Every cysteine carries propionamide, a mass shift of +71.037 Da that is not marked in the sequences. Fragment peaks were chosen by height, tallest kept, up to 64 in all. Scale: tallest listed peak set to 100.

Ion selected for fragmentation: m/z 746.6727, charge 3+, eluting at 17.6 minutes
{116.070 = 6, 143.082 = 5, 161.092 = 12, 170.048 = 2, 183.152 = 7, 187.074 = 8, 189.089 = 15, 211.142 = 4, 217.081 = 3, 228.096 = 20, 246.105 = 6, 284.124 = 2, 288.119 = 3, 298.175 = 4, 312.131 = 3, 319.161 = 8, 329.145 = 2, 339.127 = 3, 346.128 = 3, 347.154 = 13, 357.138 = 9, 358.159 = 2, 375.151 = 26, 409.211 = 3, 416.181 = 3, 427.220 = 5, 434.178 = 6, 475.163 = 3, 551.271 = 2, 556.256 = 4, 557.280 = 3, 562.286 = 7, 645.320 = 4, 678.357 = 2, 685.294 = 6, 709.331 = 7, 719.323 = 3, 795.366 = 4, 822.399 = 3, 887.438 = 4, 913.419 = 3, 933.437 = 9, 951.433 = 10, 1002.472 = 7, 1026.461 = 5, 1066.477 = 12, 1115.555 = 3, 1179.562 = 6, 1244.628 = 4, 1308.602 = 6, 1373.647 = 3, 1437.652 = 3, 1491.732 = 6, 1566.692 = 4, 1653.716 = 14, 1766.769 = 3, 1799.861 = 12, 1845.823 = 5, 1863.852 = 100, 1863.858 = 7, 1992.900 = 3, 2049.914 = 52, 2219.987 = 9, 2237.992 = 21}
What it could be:
1) STGEPISEEEIDELM[Oxidation]KDGDK - 99%
Intensity explained: 80% | Cleavages seen: 15 of 19 | Source protein: Troponin C, skeletal muscle (tnnc2.2, A0A8C4NRD4) | Stretches of unproven order: S1-T2, K16-D17, G18-K20
Marked peaks: a2+ 161.09, b2+ 189.09, internal-PI 211.14, internal-SE 217.08, b3-H2O+ 228.10, b3+ 246.11, internal-GEP 284.12, internal-TGE 288.12, internal-PIS 298.18, y3+ 319.16, a4+ 347.15, b4-H2O+ 357.14, internal-EID 358.16, b4+ 375.15, y4-H2O+ 416.18, internal-EPIS 427.22, y5+ 562.29, y6-CH4SO+ 645.32, y6+ 709.33, y12++ 719.32, y7+ 822.40, y8-H2O+ 933.44, y8+ 951.43, y9-CH4SO+ 1002.47, y9+ 1066.48, y10-CH4SO+ 1115.56, y10+ 1179.56, y11+ 1308.60, y12-CH4SO+ 1373.65, y12+ 1437.65, y13+ 1566.69, y14+ 1653.72, y15+ 1766.77, y16-CH4SO+ 1799.86, y16-H2O+ 1845.82, y16+ 1863.85, y17+ 1992.90, y18+ 2049.91, p+ 2237.99

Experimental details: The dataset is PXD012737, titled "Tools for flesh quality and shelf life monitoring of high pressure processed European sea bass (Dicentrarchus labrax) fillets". The sample was sourced from Dicentrarchus labrax. Experimental condition: run type: pooled QC. The digest was prepared with trypsin. Instrument used: TripleTOF 5600.